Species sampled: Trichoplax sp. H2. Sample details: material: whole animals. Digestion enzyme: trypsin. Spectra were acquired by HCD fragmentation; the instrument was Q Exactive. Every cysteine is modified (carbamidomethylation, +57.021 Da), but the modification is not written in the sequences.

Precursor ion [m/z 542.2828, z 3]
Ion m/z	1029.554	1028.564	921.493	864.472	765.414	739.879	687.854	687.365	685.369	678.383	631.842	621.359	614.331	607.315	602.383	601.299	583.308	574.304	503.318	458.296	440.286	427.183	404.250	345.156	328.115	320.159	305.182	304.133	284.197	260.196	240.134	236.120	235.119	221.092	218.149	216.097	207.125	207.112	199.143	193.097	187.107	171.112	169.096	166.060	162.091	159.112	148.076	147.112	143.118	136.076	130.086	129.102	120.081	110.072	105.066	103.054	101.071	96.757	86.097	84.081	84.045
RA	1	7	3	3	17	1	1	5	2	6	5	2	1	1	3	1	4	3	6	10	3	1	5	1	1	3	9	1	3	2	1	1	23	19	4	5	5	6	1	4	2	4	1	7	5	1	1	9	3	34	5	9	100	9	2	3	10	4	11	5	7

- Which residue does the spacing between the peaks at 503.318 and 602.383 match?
  Between the peaks lies a gap of 99.065, matching valine (V), for which the residue mass is 99.068.

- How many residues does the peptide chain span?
  The peptide is 15 residues long.

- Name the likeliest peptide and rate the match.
  FSQPHPDDVVVVSAK
Est. probability: 0.99
Competing matches: -

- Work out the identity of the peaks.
  147.112 (y1), 218.149 (y2), 305.182 (y3), 404.250 (y4), 503.318 (y5), 602.383 (y6), 1028.564 (y10), 583.308 (y11++), 631.842 (y12++), 739.879 (b14++), 129.102 (y1-H2O), 130.086 (y1-NH3), 574.304 (y11-H2O++), 687.365 (y13-NH3++), 345.156 (b3-H2O), 207.112 (a2), 159.112 (internal VS-CO), 169.096 (internal VS-H2O), 187.107 (internal VS), 199.143 (internal VV), 207.125 (internal PH-CO), 216.097 (internal SQ), 235.119 (internal PH), 328.115 (internal PDD), 427.183 (internal PDDV), 84.045 (immonium Q-NH3), 84.081 (immonium K-NH3), 101.071 (immonium Q), 110.072 (immonium H), 120.081 (immonium F)
Another precursor seems to contribute: YGVSGYPTLK, charge 2, m/z 542.79; its peaks: 221.092 (b2), 260.196 (y2), 320.159 (b3), 458.296 (y4), 621.359 (y5), 678.383 (y6), 765.414 (y7)